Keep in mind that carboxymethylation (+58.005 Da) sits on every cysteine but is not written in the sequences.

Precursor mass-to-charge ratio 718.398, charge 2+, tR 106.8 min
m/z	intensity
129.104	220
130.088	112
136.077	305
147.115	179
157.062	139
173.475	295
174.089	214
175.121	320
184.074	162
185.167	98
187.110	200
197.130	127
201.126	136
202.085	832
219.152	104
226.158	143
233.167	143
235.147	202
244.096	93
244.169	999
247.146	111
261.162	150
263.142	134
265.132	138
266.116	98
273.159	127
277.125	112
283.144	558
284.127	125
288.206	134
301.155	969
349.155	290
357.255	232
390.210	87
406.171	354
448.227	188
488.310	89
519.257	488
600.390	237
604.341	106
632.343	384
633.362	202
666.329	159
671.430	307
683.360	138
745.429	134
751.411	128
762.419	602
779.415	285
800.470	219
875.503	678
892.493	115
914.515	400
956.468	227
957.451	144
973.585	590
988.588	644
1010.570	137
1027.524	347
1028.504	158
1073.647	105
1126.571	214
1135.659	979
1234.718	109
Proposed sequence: NSVFLIEM[+31.9898]LLPK, 0.90
Modifications: dioxidation on M8 | Formula: C66H110N14O19S | Theoretical neutral mass: 1434.7792 Da | Matched intensity: 57% | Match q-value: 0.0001 | Observed mass: 1434.781 Da
Peak labels: y2 = 244.169; y9 = 1135.659; b3 = 301.155; b2 = 202.085; y7 = 875.503; y8 = 988.588; y6 = 762.419; b3-H2O = 283.144; LIEM[+31.9898] internal = 519.257; IEM[+31.9898] internal = 406.171; y3 = 357.255; y1-H2O = 129.104; a2 = 174.089; SV internal = 187.110; b4 = 448.227; y1 = 147.115; b2-H2O = 184.074; FL internal = 261.162; FL-CO internal = 233.167; y2-H2O = 226.158; a3 = 273.159; b3-NH3 = 284.127; M[+31.9898]L internal = 277.125; y1-NH3 = 130.088; VF internal = 247.146; y10 = 1234.718; VF-CO internal = 219.152; M[+31.9898]LL internal = 390.210

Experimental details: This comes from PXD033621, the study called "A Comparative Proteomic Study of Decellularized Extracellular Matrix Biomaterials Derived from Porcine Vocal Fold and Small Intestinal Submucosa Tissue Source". The origin of the sample is Sus scrofa. The study compares the proteomes of decellularized extracellular matrix (dECM) biomaterials from two porcine tissue sources. Native vocal fold tissue, vocal fold dECM, and a commercial small intestinal submucosa dECM were each analysed in six runs. Sample details: material: small intestinal submucosa; treatment: decellularized (commercial). Proteins were proteolysed with trypsin. Instrument: Orbitrap Fusion.